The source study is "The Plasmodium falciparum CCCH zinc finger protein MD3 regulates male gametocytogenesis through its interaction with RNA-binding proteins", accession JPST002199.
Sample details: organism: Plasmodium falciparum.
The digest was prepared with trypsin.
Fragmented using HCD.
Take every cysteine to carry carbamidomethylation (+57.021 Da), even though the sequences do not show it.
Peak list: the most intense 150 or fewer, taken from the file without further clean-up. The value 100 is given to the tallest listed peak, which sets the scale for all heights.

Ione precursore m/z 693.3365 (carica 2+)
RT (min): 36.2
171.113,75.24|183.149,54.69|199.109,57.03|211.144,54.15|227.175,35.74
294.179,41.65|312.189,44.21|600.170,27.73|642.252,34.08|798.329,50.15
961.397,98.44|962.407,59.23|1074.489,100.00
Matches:
- TPILYMDEEFK | 99%
Error: -0.0 ppm; Matched intensity: 92%; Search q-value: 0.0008
Peak identities: 294.179 y2; 798.329 y6; 961.397 y7; 1074.489 y8; 199.109 b2; 312.189 b3; 171.113 a2; 183.149 int. PI-CO; 211.144 int. PI; 227.175 int. IL; 962.407 y7+i